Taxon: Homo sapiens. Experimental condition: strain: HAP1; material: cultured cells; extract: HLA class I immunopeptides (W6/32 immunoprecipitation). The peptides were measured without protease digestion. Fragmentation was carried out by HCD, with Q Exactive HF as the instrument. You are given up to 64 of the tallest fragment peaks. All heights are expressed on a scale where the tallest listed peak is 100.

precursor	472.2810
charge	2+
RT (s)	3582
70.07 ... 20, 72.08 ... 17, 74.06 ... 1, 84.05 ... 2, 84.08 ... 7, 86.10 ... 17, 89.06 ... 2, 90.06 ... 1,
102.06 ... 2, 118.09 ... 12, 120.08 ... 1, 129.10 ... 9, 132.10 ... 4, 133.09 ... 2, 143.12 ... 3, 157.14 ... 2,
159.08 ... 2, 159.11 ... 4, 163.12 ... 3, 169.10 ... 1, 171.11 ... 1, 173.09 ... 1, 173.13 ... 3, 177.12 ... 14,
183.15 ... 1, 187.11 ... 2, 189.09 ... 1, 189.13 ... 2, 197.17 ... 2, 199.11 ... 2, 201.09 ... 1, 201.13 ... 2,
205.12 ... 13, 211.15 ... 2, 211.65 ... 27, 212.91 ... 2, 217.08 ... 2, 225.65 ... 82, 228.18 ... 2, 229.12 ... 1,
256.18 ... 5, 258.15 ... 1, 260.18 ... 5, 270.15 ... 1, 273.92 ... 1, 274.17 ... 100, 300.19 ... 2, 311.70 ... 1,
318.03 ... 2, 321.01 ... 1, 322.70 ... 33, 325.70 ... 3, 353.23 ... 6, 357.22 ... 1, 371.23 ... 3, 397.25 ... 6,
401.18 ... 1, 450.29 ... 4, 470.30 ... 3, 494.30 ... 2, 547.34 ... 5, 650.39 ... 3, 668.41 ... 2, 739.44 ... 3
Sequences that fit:
#1 KILDPTASV (prob. 99%)
Calculated mass: 942.5386 Da
Mass error: +9.4 ppm
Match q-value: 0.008
Protein: UPF0606 protein KIAA1549 (KIAA1549, Q9HCM3)
Protein positions: 1574-1582
Protein's organism: Homo sapiens
Precursor neutral mass: 942.547 Da
Stretches of unproven order: K1-D4, P5-T6
Fragment assignments: 70.07 P immonium | 86.10 L/I immonium | 72.08 V immonium | 205.12 y2+ | 118.09 y1+ | 84.08 K-NH3 immonium | 470.30 b4+ | 739.44 b7+ | 325.70 b6-H2O++ | 650.39 b6-H2O+ | 187.11 y2-H2O+ | 668.41 b6+ | 258.15 y3-H2O+ | 74.06 T immonium | 270.15 int(PTA)